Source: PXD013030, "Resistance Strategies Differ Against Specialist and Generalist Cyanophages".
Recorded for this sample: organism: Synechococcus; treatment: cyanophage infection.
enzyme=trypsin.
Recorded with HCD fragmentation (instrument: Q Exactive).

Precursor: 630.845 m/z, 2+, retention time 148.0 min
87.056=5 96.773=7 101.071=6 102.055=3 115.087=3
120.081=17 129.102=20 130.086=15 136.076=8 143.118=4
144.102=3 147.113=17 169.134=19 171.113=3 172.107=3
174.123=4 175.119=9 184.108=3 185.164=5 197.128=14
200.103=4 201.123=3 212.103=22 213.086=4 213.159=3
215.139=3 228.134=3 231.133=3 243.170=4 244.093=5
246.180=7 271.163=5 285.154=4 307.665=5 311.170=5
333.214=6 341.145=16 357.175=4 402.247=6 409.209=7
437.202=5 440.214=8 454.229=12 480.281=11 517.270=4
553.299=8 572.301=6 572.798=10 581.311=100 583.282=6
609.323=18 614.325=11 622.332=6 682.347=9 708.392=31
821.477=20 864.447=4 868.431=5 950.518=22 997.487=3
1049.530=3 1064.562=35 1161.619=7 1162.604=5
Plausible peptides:
1. VPNELVEFSVK, very high, 99%
Modifications: none | Elemental formula: C58H93N13O18 | Calculated monoisotopic mass: 1259.6762 Da | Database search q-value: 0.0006 | Observed mass: 1259.675 Da
Fragment annotation: {"147.113": "y(1)", "246.180": "y(2)", "333.214": "y(3)", "480.281": "y(4)", "609.323": "y(5)", "708.392": "y(6)", "821.477": "y(7)", "950.518": "y(8)", "1064.562": "y(9)", "1161.619": "y(10)", "581.311": "y(10)++", "197.128": "b(2)", "311.170": "b(3)", "440.214": "b(4)", "553.299": "b(5)", "129.102": "y(1)-H2O", "130.086": "y(1)-NH3", "572.301": "y(10)-H2O++", "572.798": "y(10)-NH3++", "169.134": "a(2)", "622.332": "parent-NH3++", "184.108": "internal-PN-CO", "185.164": "internal-LV-CO", "212.103": "internal-PN", "213.159": "internal-LV", "244.093": "internal-NE", "341.145": "internal-PNE", "357.175": "internal-NEL", "454.229": "internal-PNEL", "682.347": "internal-PNELVE", "87.056": "N immonium", "102.055": "E immonium", "120.081": "F immonium", "1162.604": "y(10) isotope"}